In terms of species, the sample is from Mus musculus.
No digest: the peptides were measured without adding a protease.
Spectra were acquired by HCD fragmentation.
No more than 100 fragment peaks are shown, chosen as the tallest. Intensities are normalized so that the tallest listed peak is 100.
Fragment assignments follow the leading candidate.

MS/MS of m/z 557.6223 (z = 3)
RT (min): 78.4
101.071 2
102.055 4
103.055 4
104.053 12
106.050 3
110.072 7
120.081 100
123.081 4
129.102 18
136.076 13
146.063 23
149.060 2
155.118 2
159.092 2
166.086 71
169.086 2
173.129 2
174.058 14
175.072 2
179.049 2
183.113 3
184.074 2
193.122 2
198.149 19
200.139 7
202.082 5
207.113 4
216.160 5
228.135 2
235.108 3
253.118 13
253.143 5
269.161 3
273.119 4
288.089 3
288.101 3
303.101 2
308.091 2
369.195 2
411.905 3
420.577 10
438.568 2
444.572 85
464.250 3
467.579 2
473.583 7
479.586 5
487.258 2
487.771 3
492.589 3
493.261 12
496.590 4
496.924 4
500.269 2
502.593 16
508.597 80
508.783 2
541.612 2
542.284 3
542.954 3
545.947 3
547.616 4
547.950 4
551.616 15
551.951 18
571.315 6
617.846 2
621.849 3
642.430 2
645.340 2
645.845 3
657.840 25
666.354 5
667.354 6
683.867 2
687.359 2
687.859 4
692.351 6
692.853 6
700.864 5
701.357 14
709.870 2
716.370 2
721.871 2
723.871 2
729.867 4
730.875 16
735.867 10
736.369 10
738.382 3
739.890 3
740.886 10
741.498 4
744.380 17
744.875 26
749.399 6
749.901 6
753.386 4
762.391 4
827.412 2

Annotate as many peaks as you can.
166.09 [y1 +F] | 253.12 [y2 +S] | 749.40 [y12++] | 174.06 [b1 +[Acetyl]-M] | 288.10 [b2 +N] | 508.78 [b7++] | 666.35 [b10++ +LSD] | 709.87 [b11++ +S] | 753.39 [b12++ +S] | 235.11 [y2-H2O] | 683.87 [y11-NH3++] | 740.89 [y12-NH3++] | 500.27 [b7-NH3++] | 657.84 [b10-NH3++] | 700.86 [b11-H2O++] | 701.36 [b11-NH3++] | 744.38 [b12-H2O++] | 744.88 [b12-NH3++] | 146.06 [a1] | 551.62 [precursor-H2O+++] | 175.07 [int SS] | 104.05 [Imm-M] | 120.08 [Imm-F] | 551.95 [precursor-H2O+++ isotope] | 749.90 [y12++ isotope]

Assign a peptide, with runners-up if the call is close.
[Acetyl]-MNFLRRRLSDSSF - 0.99

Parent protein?
Synapsin-2 (Syn2, Q64332), residues 2 to 14 (shared; other genes: 1).

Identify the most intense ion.
m/z 120.081, ion Imm-F, the immonium ion of phenylalanine.

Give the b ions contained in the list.
b1, b2, b7, b10, b11 and b12.

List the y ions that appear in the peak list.
y1, y2 and y12.